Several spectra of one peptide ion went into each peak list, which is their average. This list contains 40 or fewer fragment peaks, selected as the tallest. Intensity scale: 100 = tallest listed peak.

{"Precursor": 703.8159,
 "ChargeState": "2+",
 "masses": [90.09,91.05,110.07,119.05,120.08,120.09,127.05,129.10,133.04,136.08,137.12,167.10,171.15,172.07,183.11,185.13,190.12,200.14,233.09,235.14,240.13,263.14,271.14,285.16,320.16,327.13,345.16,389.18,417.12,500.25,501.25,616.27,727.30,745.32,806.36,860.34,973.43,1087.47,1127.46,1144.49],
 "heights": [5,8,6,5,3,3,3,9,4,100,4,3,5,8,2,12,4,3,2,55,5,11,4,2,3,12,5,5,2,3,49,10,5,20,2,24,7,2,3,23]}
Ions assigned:
- Imm-C(cam), 133.04
- Imm-Y, 136.08
- int. GN, 172.07
- y1, 185.13
- a2, 235.14
- b2, 263.14
- int. VGN, 271.14
- int. GNI, 285.16
- b3, 320.16
- y2, 345.16
- int. DEDG, 417.12
- y4, 501.25
- y5, 616.27
- y6-H2O, 727.30
- y6, 745.32
- y7, 860.34
- y8, 973.43
- y9, 1087.47
- y10-NH3, 1127.46
- y10, 1144.49
Assignment: YVGNIDEDGVC[Carbamidomethyl]R[Label:13C(6)15N(4)] [almost certain, 99%]
Modified residues: carbamidomethylation on C11 and a heavy SILAC label on R12 | Calculated monoisotopic mass: 1405.6171 Da | Intensity explained: 79% | From protein: Bifunctional aspartokinase/homoserine dehydrogenase 1 (thrA, P00561) | Residues: 745-756 | Residues whose order the peaks leave open: Y1-V2, G9-V10

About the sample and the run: Sample species: Escherichia coli. Peptides were fragmented with HCD.